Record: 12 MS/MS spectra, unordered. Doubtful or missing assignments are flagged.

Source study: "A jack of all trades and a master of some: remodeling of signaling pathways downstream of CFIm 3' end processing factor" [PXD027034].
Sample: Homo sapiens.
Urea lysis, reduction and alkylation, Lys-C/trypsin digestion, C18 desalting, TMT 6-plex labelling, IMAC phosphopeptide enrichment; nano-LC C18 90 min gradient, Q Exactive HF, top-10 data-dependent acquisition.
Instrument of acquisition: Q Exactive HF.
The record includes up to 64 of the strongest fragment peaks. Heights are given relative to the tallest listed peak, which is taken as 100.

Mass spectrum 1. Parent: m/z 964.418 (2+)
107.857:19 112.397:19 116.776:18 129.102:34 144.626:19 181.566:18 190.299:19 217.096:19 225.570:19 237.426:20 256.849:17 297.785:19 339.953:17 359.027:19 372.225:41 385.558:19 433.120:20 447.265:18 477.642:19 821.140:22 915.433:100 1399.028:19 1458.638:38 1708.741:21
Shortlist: unidentified
Neutral mass: 1926.821 Da

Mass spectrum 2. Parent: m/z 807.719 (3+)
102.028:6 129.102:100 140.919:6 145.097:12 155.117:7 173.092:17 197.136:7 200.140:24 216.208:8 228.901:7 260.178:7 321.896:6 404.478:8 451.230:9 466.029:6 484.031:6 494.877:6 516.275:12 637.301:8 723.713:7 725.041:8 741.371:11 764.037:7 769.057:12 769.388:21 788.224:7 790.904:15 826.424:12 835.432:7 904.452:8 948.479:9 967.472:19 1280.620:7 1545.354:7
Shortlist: no confident match
Neutral mass: 2420.135 Da

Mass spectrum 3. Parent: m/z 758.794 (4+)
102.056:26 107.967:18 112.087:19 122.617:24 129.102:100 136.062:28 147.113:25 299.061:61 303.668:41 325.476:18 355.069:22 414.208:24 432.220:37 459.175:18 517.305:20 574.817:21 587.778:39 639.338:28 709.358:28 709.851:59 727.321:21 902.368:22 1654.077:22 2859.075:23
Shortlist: unassigned
Neutral mass: 3031.147 Da

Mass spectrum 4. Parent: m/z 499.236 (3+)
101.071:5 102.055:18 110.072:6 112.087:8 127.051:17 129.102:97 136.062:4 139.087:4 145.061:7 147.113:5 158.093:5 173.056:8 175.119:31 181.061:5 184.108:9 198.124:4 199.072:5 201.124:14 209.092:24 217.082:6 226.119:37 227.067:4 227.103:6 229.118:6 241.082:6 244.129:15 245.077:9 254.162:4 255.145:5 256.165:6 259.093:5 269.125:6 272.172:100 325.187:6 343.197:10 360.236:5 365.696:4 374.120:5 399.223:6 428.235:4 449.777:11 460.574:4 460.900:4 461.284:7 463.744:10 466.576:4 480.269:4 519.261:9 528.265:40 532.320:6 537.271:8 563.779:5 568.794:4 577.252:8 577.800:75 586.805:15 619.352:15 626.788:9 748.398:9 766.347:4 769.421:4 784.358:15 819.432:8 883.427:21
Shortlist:
1. DKVEENSVRS[Phospho]PR | 95%
PTMs: phosphorylation on S10 | Neutral mass: 1494.686 Da | Order taken from the database: D1-K2, E4-S10
Fragment annotation:
101.071 5 unassigned
102.055 18 imm E
110.072 6 unassigned
112.087 8 imm R-17
127.051 17 unassigned
129.102 97 unassigned
136.062 4 unassigned
139.087 4 unassigned
145.061 7 unassigned
147.113 5 unassigned
158.093 5 y1-17
173.056 8 unassigned
175.119 31 y1
181.061 5 unassigned
184.108 9 unassigned
198.124 4 unassigned
199.072 5 unassigned
201.124 14 internal-VE-28
209.092 24 unassigned
217.082 6 unassigned
226.119 37 b2-18
227.067 4 unassigned
227.103 6 b2-17
229.118 6 internal-VE
241.082 6 internal-EE-18
244.129 15 b2
245.077 9 unassigned
254.162 4 y2-18
255.145 5 y2-17
256.165 6 unassigned
259.093 5 internal-EE
269.125 6 unassigned
272.172 100 y2
325.187 6 b3-18
343.197 10 b3
360.236 5 unassigned
365.696 4 unassigned
374.120 5 unassigned
399.223 6 y7-98(2+)
428.235 4 unassigned
449.777 11 unassigned
460.574 4 unassigned
460.900 4 unassigned
461.284 7 unassigned
463.744 10 y8-98(2+)
466.576 4 prec-98(3+)
480.269 4 unassigned
519.261 9 unassigned
528.265 40 y9-98(2+)
532.320 6 unassigned
537.271 8 unassigned
563.779 5 b10-98(2+)
568.794 4 unassigned
577.252 8 y9(2+)
577.800 75 y10-98(2+)
586.805 15 unassigned
619.352 15 unassigned
626.788 9 y10(2+)
748.398 9 unassigned
766.347 4 unassigned
769.421 4 unassigned
784.358 15 unassigned
819.432 8 unassigned
883.427 21 unassigned

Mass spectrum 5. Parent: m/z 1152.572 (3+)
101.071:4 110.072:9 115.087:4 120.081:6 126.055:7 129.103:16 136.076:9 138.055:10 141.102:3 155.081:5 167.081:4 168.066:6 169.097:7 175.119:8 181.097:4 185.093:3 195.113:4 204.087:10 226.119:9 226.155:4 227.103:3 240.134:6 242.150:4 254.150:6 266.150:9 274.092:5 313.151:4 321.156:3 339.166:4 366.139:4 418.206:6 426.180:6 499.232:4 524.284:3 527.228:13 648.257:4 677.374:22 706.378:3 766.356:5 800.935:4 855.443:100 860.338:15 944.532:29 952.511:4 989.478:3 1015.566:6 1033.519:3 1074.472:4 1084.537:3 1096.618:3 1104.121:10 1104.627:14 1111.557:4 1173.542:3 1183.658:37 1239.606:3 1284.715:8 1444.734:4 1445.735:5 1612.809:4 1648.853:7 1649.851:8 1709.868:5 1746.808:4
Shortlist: no reliable match
Neutral mass: 3454.694 Da

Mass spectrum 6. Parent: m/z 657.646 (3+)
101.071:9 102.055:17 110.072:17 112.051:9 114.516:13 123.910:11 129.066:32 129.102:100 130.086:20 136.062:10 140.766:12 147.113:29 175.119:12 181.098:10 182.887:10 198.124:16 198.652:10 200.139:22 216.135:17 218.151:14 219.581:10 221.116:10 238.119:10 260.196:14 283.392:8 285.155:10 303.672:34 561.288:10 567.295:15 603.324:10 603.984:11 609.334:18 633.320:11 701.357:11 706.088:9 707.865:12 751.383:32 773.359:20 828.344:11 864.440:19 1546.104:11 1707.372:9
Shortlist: no peptide assigned
Neutral mass: 1969.916 Da

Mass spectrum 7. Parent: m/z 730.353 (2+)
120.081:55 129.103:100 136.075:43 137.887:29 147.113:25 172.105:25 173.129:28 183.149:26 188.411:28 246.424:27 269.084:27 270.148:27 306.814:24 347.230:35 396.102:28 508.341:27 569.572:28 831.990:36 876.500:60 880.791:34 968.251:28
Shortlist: not identified
Neutral mass: 1458.691 Da

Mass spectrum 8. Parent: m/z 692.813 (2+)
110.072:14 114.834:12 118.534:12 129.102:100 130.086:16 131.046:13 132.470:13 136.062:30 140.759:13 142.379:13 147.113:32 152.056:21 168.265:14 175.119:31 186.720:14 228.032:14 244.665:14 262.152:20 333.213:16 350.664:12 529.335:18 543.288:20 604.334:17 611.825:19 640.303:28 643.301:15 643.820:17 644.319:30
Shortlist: unassigned
Neutral mass: 1383.611 Da

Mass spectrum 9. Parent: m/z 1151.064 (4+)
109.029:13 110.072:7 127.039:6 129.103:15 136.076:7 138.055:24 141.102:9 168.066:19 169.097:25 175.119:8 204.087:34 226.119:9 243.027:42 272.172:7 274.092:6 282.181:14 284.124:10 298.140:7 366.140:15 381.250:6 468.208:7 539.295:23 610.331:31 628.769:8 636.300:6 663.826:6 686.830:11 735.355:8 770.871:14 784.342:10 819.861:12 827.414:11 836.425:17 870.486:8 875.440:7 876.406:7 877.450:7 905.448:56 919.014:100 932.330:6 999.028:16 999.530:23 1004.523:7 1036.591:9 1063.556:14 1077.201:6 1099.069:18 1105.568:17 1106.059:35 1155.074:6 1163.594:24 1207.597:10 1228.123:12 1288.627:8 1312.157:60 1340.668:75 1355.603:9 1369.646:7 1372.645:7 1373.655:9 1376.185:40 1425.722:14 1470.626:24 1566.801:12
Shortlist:
1. [Acetyl]-ATPARAPES[Phospho]PPSADPALVAGPAEEAEC[Carbamidomethyl]PPPRQPQPAQNVLAAPR | 95%
PTMs: acetylation on the N-terminus, phosphorylation on S9 and carbamidomethylation on C27 | Neutral mass: 4600.227 Da | Order taken from the database: A1-R5, P7-E8, S9-A13, P21-A22, P29-Q34, P35-A42
Fragment annotation:
109.029 13 unassigned
110.072 7 unassigned
127.039 6 unassigned
129.103 15 unassigned
136.076 7 unassigned
138.055 24 unassigned
141.102 9 internal-PA-28
168.066 19 unassigned
169.097 25 internal-PA
175.119 8 y1
204.087 34 unassigned
226.119 9 internal-QP
243.027 42 unassigned
272.172 7 y2
274.092 6 unassigned
282.181 14 internal-PAL
284.124 10 internal-ADP
298.140 7 internal-APE
366.140 15 unassigned
381.250 6 internal-PALV
468.208 7 internal-PPSAD
539.295 23 b5
610.331 31 b6
628.769 8 unassigned
636.300 6 unassigned
663.826 6 unassigned
686.830 11 b14-98(2+)
735.355 8 b15-98(2+)
770.871 14 b16-98(2+)
784.342 10 b15(2+)
819.861 12 b16(2+)
827.414 11 b17-98(2+)
836.425 17 b8
870.486 8 y16(2+)
875.440 7 unassigned
876.406 7 b17(2+)
877.450 7 unassigned
905.448 56 b9-98
919.014 100 y17(2+)
932.330 6 unassigned
999.028 16 y18(2+)
999.530 23 y18(2+)+i
1004.523 7 unassigned
1036.591 9 y10
1063.556 14 y19(2+)
1077.201 6 unassigned
1099.069 18 y20(2+)
1105.568 17 unassigned
1106.059 35 unassigned
1155.074 6 y21-17(2+)
1163.594 24 y21(2+)
1207.597 10 unassigned
1228.123 12 y22(2+)
1288.627 8 unassigned
1312.157 60 y24(2+)
1340.668 75 y25(2+)
1355.603 9 b13
1369.646 7 unassigned
1372.645 7 b14-98
1373.655 9 b14-98+i
1376.185 40 y26(2+)
1425.722 14 y27(2+)
1470.626 24 b14
1566.801 12 unassigned

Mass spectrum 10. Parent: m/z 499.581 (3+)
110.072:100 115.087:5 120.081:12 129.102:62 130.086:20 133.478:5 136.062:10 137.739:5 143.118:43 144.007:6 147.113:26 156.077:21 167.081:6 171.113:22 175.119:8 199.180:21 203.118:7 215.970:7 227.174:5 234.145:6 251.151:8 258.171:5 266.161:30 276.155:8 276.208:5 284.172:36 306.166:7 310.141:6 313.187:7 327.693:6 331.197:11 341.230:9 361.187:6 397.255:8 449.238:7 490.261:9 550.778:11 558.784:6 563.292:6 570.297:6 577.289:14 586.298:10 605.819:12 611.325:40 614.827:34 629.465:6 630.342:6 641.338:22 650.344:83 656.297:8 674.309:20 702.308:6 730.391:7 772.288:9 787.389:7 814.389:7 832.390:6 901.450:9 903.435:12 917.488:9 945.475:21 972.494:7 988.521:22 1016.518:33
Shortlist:
1. VALRNDS[Phospho]YTLHK | 80%
2. VALRNDSYT[Phospho]LHK | 15%
Positional isomers that this scan does not fully resolve.
Neutral mass: 1495.721 Da
Fragment annotation for the first candidate:
110.072 100 imm H
115.087 5 unassigned
120.081 12 unassigned
129.102 62 y1-18
130.086 20 y1-17
133.478 5 unassigned
136.062 10 unassigned
137.739 5 unassigned
143.118 43 a2
144.007 6 unassigned
147.113 26 y1
156.077 21 unassigned
167.081 6 unassigned
171.113 22 b2
175.119 8 unassigned
199.180 21 unassigned
203.118 7 unassigned
215.970 7 unassigned
227.174 5 unassigned
234.145 6 unassigned
251.151 8 unassigned
258.171 5 unassigned
266.161 30 y2-18
276.155 8 unassigned
276.208 5 unassigned
284.172 36 y2
306.166 7 unassigned
310.141 6 unassigned
313.187 7 unassigned
327.693 6 unassigned
331.197 11 unassigned
341.230 9 internal-ALR
361.187 6 unassigned
397.255 8 y3
449.238 7 unassigned
490.261 9 unassigned
550.778 11 unassigned
558.784 6 unassigned
563.292 6 unassigned
570.297 6 unassigned
577.289 14 unassigned
586.298 10 unassigned
605.819 12 unassigned
611.325 40 unassigned
614.827 34 y10-98(2+)
629.465 6 unassigned
630.342 6 unassigned
641.338 22 unassigned
650.344 83 y11-98(2+)
656.297 8 unassigned
674.309 20 unassigned
702.308 6 unassigned
730.391 7 y6-98
772.288 9 unassigned
787.389 7 unassigned
814.389 7 unassigned
832.390 6 unassigned
901.450 9 b8-98
903.435 12 unassigned
917.488 9 unassigned
945.475 21 unassigned
972.494 7 unassigned
988.521 22 unassigned
1016.518 33 unassigned

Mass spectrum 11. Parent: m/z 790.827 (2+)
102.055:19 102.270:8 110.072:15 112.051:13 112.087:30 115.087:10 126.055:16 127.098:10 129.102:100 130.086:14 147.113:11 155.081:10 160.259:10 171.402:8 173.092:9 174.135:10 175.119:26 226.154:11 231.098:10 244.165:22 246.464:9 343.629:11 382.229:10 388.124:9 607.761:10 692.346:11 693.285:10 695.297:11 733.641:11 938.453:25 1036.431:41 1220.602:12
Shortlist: unidentified
Neutral mass: 1579.639 Da

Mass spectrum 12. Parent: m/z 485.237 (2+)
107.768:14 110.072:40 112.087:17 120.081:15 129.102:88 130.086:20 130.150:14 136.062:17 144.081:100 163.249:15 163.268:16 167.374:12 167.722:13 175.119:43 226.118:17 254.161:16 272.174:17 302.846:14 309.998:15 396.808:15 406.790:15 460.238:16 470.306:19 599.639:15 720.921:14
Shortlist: no peptide assigned
Neutral mass: 968.459 Da